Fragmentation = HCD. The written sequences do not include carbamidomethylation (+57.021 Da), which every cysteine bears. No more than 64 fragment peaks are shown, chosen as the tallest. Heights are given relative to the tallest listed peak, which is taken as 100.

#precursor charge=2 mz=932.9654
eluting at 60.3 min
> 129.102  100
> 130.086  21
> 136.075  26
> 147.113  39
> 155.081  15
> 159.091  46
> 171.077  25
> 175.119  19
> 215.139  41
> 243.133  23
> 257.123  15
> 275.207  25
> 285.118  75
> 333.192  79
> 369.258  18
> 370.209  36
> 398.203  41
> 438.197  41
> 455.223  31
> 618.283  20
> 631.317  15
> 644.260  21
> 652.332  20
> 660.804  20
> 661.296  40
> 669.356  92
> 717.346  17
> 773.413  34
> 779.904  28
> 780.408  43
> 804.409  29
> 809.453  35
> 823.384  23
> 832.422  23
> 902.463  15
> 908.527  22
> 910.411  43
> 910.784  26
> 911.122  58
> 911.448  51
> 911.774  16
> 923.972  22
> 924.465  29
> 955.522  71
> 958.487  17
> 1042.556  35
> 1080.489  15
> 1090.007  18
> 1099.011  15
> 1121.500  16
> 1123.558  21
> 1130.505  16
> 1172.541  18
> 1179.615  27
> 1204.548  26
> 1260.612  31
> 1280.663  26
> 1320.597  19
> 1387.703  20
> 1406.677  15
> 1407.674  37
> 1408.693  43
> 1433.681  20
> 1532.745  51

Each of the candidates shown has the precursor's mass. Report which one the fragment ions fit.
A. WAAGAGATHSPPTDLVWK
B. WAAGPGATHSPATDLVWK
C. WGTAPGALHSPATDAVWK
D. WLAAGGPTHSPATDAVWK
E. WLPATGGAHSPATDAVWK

A
Matched ions (b and y): 14 for A, 8 for B, 5 for C, 5 for D and 5 for E.

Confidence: 0.99
Peak annotations:
147.113 → y1
333.192 → y2
955.522 → y8
1042.556 → y9
1179.615 → y10
1280.663 → y11
804.409 → y16²⁺
823.384 → b9
910.411 → b10
1320.597 → b14
660.804 → b14²⁺
1433.681 → b15
717.346 → b15²⁺
1532.745 → b16
129.102 → y1-H2O
130.086 → y1-NH3
923.972 → precursor-H2O²⁺
924.465 → precursor-NH3²⁺
257.123 → internal AGAG
159.091 → imm. W